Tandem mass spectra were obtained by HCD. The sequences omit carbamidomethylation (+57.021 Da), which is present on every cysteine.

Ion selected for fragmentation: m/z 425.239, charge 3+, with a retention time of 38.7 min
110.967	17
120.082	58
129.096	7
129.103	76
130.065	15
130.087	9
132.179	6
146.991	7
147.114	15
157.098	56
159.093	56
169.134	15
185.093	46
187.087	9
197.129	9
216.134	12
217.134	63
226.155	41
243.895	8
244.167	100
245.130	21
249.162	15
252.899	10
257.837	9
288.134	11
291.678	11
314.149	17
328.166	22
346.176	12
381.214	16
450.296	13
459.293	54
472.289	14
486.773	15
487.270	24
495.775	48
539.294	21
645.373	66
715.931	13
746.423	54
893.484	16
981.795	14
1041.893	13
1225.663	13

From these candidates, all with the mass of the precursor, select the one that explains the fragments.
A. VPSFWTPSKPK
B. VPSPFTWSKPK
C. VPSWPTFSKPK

B (VPSPFTWSKPK). Matched b and y ions by option: 6 for A, 10 for B and 6 for C.

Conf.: high, 99%
Peak annotations: {"147.114": "y1 +K", "244.167": "y2 +P", "459.293": "y4 +SK", "645.373": "y5 +W", "746.423": "y6 +T", "893.484": "y7 +F", "495.775": "y8 2+ +P", "539.294": "y9 2+ +S", "197.129": "b2 +VP", "381.214": "b4 +SP", "129.103": "y1-H2O", "130.087": "y1-NH3", "226.155": "y2-H2O", "486.773": "y8-H2O 2+", "169.134": "a2", "157.098": "internal PS-CO", "185.093": "internal PS", "216.134": "internal SK", "217.134": "internal PF-CO", "245.130": "internal PF", "288.134": "internal TW", "328.166": "internal PFT-H2O", "346.176": "internal PFT", "120.082": "imm F", "159.093": "imm W"}